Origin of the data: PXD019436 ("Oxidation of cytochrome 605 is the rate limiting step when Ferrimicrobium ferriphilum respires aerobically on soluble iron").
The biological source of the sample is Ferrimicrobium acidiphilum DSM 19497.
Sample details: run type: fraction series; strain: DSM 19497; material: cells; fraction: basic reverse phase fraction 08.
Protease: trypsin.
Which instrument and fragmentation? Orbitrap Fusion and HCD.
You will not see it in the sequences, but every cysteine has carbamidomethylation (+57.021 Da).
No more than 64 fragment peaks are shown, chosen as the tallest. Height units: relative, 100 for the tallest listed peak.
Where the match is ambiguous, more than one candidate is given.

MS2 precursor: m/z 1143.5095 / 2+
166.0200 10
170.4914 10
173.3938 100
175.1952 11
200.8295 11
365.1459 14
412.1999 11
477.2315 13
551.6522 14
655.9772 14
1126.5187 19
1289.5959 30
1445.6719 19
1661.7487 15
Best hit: SYNLM(+15.99)DTGVYTFEVDTDATK
Confidence in the match: 90%
PTMs: oxidation on M5 | Calculated monoisotopic mass: 2285.0046 Da | Mass error: -0.0 ppm | Stretches of unproven order: S1-N3, L4-M5, D6-T7, G8-V9, T11-K20
Fragment matches: 1126.52 y(10), 1289.60 y(11), 1445.67 y(13), 1661.75 y(15), 365.15 b(3), 477.23 internal TFEV